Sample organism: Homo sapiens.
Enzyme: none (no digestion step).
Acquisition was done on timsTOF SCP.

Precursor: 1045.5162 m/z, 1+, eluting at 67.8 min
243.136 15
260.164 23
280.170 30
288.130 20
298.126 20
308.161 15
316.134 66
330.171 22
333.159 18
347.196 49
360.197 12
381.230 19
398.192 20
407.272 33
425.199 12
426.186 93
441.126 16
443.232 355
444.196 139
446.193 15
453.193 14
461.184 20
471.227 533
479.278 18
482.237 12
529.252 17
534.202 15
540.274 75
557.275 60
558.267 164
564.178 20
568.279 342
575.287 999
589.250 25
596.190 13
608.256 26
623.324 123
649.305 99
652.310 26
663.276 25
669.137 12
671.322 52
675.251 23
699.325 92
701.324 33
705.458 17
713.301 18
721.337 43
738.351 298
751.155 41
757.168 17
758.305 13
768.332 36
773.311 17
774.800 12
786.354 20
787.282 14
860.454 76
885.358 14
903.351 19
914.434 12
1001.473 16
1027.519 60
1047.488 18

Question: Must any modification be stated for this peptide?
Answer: The answer is yes: cyclisation to pyroglutamate on the N-terminus.

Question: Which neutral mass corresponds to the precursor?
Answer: (m/z − 1.00728) × 1 = 1044.509 Da.

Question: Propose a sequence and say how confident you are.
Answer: [-17.0265]-QPVYPMSQL [99%]

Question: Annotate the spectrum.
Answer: y5+ (575.287), b4+ (471.227), a4+ (443.232), b5+ (568.279), y6+ (738.351), y5-NH3+ (558.267), int(PMSQ) (444.196), b6+ (699.325), int(PMS) (316.134), precursor-H2O+ (1027.519), y5-H2O+ (557.275), a6+ (671.322), y3+ (347.196), y6-NH3+ (721.337), b7-H2O+ (768.332), a3+ (280.170), y2+ (260.164), b7+ (786.354), int(PMS-H2O) (298.126), b3+ (308.161), int(PVY) (360.197), b8+ (914.434)

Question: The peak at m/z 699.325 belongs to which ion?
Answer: The annotation at m/z 699.325 is b6+, which stands for the first 6 residues (QPVYPM), charge 1+.

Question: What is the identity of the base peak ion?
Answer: m/z 575.287: y5+, the last 5 residues (PMSQL), charge 1+.

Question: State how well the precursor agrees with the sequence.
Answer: By calculation the m/z is 1045.5023, which means an error of +13.3 ppm.